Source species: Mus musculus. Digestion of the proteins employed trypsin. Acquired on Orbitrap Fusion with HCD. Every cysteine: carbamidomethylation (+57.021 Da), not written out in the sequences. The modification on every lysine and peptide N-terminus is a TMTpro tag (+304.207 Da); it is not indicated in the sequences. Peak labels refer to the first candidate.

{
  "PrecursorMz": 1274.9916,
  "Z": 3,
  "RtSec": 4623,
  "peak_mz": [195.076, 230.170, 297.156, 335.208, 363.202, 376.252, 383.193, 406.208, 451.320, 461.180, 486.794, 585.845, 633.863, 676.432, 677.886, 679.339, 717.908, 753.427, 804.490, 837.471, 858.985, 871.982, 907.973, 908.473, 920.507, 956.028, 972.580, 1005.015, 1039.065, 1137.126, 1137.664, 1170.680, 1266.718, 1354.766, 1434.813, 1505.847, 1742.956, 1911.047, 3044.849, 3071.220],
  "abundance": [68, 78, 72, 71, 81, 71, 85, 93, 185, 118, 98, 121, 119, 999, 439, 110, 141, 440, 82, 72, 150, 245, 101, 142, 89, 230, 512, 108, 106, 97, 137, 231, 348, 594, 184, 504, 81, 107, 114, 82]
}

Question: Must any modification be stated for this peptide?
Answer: Yes. On the peptide: phosphorylation on S12 and phosphorylation on S16.

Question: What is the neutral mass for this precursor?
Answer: (m/z − 1.00728) × 3 = 3821.953 Da.

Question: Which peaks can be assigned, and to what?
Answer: 451.320 y1 | 676.432 y3 | 804.490 y4 | 972.580 y6 | 486.794 y6++ | 1170.680 y8 | 585.845 y8++ | 1354.766 y10 | 677.886 y10++ | 907.973 y14++ | 376.252 b1 | 1266.718 b6 | 633.863 b6++ | 1434.813 b8 | 717.908 b8++ | 1505.847 b9 | 753.427 b9++ | 837.471 b11++ | 1005.015 b14++ | 858.985 y14-H3PO4++ | 1742.956 b12-H3PO4 | 871.982 b12-H3PO4++ | 920.507 b13-H3PO4++ | 1911.047 b14-H3PO4 | 956.028 b14-H3PO4++ | 297.156 internal PAQ | 383.193 internal PSPT | 461.180 internal PS[Phospho]PV | 908.473 y14++ 13C

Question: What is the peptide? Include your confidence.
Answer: AAEEKEPAAPAS[Phospho]PAPS[Phospho]PVPSPTPAQPQK (99%)

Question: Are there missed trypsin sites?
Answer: missed=1; after K5.

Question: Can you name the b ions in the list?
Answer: b1, b6, b8, b9, b11 and b14.

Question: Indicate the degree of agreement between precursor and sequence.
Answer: The calculated m/z equals 1274.9894; accordingly, the error equals +1.7 ppm.